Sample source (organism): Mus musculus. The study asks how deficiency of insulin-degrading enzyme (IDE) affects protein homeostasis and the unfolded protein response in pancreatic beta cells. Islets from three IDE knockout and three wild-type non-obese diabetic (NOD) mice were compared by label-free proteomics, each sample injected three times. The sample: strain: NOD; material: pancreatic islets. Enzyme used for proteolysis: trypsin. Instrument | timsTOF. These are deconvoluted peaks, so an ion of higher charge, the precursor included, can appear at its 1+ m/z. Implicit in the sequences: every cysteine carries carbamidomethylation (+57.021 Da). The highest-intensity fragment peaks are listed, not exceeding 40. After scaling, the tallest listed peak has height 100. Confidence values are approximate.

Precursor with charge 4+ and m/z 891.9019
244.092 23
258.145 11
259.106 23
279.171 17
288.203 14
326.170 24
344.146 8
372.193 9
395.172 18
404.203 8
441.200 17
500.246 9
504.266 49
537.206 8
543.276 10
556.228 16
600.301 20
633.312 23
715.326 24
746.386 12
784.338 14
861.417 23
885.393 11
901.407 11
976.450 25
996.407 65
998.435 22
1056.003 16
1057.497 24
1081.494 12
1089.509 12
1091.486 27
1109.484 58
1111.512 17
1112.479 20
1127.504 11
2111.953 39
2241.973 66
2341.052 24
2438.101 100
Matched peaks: 504.266: y4, 633.312: y5, 746.386: y6, 861.417: y7, 998.435: y8, 1111.512: y9, 885.393: y15(2+), 2241.973: y19, 2341.052: y20, 2438.101: y21, 1127.504: b10, 784.338: b14(2+), 1112.479: y19-H2O(2+), 395.172: b3-H2O, 996.407: b9-H2O, 1109.484: b10-H2O, 258.145: int. EK, 326.170: int. PVE, 344.146: int. VED, 441.200: int. PVED, 556.228: int. PVEDD
Peptide matches:
  EPWDGKDGELPVEDDIDLSDVELDDLEKDEL with a sodium ion in place of a proton (+21.982 Da); the site is not settled, probability 0.40
Observed mass: 3563.578 Da